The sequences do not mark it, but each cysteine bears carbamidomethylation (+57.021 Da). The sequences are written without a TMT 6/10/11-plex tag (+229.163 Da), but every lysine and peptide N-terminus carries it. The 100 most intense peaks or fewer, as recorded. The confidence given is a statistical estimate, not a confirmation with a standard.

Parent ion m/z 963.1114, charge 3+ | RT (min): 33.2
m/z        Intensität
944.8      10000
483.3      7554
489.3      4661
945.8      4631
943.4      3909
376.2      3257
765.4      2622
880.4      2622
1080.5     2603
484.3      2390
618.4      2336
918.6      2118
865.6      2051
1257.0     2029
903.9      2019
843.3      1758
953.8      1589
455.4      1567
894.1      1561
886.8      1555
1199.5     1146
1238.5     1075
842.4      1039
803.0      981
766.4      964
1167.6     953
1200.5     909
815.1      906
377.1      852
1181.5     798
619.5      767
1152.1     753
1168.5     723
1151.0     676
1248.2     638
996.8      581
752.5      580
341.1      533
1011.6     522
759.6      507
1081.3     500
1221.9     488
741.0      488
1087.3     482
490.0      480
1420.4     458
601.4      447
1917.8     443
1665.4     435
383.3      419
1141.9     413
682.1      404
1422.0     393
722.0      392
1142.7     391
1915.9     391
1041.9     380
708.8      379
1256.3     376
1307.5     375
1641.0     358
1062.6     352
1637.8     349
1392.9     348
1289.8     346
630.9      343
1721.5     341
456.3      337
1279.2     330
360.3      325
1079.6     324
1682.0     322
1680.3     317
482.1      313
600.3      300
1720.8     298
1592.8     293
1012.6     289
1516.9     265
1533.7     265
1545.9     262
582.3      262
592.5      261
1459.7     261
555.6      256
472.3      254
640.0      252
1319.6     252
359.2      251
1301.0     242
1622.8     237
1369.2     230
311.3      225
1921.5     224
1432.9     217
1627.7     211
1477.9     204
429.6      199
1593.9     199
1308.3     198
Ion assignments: y3 +SNR (376.2), y4 +I (489.3), y5 +E (618.4), y6 +F (765.4), y6²⁺ (383.3), y7 +D (880.4), y9 +LS (1080.5), y10 +S (1167.6), y23²⁺ (1301.0), b3 +GPV (483.3), b6 +PGD (752.5), b7 +L (865.6), b13 (1592.8), b14 +Q (1720.8), b21²⁺ (1257.0), y3-NH3 (359.2), y4-NH3 (472.3), y5-H2O (600.3), b14-H3PO4 (1622.8), b20-H3PO4²⁺ (1151.0), a3 (455.4), y3 13C (377.1), b3 13C (484.3), y5 13C (619.5), y6 13C (766.4), y10 13C (1168.5), b13 13C (1593.9)
Proposed sequence: GPVPGDLS(ph)QTSEDQSLSDFEISNR
Confidence: 75%
Runners-up: GPVPGDLSQTS(ph)EDQSLSDFEISNR 15%; GPVPGDLSQT(ph)SEDQSLSDFEISNR 5%
The fragments leave the site open.
Protein: Sorting nexin-29 (SNX29, Q8TEQ0) | Residues: 632-655 | Species: Homo sapiens | Precursor neutral mass: 2886.312 Da

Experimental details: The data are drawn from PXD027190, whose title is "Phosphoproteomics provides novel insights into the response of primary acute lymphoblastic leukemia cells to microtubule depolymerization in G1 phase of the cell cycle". Sample species: Homo sapiens. The study asks which protein expression and phosphorylation changes follow microtubule depolymerization by vincristine in G1-phase primary acute lymphoblastic leukemia cells. Elutriated G1 cells were treated with vehicle or vincristine for 12 h, with or without palbociclib pretreatment to block death induction, in biological triplicate and measured by TMT-multiplexed phosphoproteomics and total proteomics. Conditions of this sample: strain: ALL-5 primary acute lymphoblastic leukemia cells; material: cells (G1 phase, elutriated); health: acute lymphoblastic leukemia; medium: Iscove's Modified Dulbecco's Medium with supplements; extract: phosphopeptide enriched (TiO2 and Fe-NTA). Protease: trypsin. These spectra were measured on Orbitrap Fusion Lumos. Fragment masses are of low resolution, good to about 0.5 m/z.